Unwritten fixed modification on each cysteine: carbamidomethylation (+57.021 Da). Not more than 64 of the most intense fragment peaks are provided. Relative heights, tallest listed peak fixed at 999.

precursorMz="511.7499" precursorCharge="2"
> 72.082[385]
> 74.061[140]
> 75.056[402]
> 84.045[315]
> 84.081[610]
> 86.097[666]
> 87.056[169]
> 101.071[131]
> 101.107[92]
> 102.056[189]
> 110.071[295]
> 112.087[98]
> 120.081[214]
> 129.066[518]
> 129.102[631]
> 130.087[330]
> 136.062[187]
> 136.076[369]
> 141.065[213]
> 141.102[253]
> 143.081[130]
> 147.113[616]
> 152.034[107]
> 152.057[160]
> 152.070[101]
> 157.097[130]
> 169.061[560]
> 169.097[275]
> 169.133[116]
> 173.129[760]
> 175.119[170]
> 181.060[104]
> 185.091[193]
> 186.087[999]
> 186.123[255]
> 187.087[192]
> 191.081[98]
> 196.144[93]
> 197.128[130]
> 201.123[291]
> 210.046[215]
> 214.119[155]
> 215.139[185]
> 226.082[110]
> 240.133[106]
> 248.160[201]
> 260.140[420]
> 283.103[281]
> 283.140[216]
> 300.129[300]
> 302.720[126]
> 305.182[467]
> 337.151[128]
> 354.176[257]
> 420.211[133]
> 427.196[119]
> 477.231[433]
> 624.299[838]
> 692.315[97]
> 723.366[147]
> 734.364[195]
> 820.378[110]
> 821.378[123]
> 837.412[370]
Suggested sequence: GQNVFGDGTK [firm]
Elemental formula: C43H67N13O16 | Explained intensity: 49% | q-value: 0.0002 | Source protein: Perilipin-1 homolog (plin-1, A8WHP8) | Taxon: Caenorhabditis elegans | Order not fixed by the main ion series: G1-Q2
Fragment annotation: 72.082 -> imm(V), 74.061 -> imm(T), 84.045 -> imm(Q-NH3), 84.081 -> imm(K-NH3), 87.056 -> imm(N), 101.071 -> imm(Q), 101.107 -> imm(K), 120.081 -> imm(F), 129.102 -> y1-H2O, 130.087 -> y1-NH3, 147.113 -> y1, 169.061 -> b2-NH3, 186.087 -> b2, 248.160 -> y2, 283.103 -> b3-NH3, 300.129 -> b3, 305.182 -> y3, 420.211 -> y4, 477.231 -> y5, 624.299 -> y6, 723.366 -> y7, 820.378 -> y8-NH3, 837.412 -> y8

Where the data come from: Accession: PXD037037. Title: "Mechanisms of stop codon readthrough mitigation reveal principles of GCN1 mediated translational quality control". The study covers Caenorhabditis elegans and Homo sapiens. Protease: trypsin. Recorded with HCD fragmentation (instrument: Q Exactive HF).